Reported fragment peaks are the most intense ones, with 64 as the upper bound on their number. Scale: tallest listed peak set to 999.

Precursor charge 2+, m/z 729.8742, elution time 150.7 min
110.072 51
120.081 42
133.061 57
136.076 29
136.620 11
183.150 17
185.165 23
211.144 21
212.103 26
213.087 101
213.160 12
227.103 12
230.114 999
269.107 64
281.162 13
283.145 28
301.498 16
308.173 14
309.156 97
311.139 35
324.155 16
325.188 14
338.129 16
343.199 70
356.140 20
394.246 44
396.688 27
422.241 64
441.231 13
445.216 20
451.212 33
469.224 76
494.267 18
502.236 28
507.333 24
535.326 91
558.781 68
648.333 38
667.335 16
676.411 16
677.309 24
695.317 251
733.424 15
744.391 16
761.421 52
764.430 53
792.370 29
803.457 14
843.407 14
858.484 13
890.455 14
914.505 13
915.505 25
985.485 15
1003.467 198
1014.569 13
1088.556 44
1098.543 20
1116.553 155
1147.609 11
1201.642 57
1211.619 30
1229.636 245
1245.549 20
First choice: HMSLPEPPNILPN
How sure: 99%
PTMs: none | Chemical formula: C65H103N17O19S | Monoisotopic mass: 1457.7337 Da | Explained intensity: 84% | Protein match: Cystathionine beta-synthase (CBS, A0A8V0Y6C9) | Location: 95-107 | Specificity: one end was not made by the enzyme | Order not shown by the fragments: H1-M2, P5-E6
Fragment ions: y1 at 133.061, y2 at 230.114, y3 at 343.199, y7 at 764.430, b2 at 269.107, b3 at 356.140, b4 at 469.224, b6 at 695.317, b7 at 792.370, b7++ at 396.688, b8++ at 445.216, b9 at 1003.467, b9++ at 502.236, b10 at 1116.553, b10++ at 558.781, b11 at 1229.636, y2-H2O at 212.103, y2-NH3 at 213.087, y3-H2O at 325.188, b3-H2O at 338.129, b4-H2O at 451.212, b6-H2O at 677.309, b10-H2O at 1098.543, b11-H2O at 1211.619, a4 at 441.231, a10 at 1088.556, a11 at 1201.642, int(LP-CO) at 183.150, int(LP) at 211.144, int(PE) at 227.103, int(PPN) at 309.156, int(PEP) at 324.155, int(PPNI) at 422.241, int(PPNIL) at 535.326, int(PEPPNI) at 648.333, immonium H at 110.072

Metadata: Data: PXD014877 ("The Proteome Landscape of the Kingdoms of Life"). Recorded for this sample: organism: Gallus gallus; fraction: high-pH fraction 7. Proteins were digested with trypsin. The mass spectrometer used was Q Exactive, with HCD as the fragmentation method.